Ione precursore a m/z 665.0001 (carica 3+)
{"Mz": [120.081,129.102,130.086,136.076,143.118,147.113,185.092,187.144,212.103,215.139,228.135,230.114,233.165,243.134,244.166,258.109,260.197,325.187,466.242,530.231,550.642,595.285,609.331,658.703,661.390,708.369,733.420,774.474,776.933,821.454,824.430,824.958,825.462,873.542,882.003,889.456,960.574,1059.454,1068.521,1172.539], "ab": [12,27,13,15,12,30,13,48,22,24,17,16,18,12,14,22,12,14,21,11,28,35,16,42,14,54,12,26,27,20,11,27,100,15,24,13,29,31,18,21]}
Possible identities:
#1 AC(cam)GDRLEAGELILEAYGR (0.90)
Modifications: carbamidomethylation on C2
Elemental formula: C84H137N25O29S
Intensity explained: 25%
Precursor neutral mass: 1991.978 Da
Order not fixed by the main ion series: A1-E10, A15-R18
Assigned peaks: {"136.076": "immonium Y", "258.109": "int EAG", "466.242": "y_4", "530.231": "b_10^2", "595.285": "y_5", "708.369": "y_6", "821.454": "y_7", "1059.454": "b_10", "1172.539": "b_11"}

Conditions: The study covers Sulfurospirillum multivorans and Sulfurospirillum cavolei NBRC 109482. Conditions of this sample: material: cells; extract: crude extract, short SDS gel cleanup. Digestion: trypsin. Measured on Orbitrap Fusion (HCD).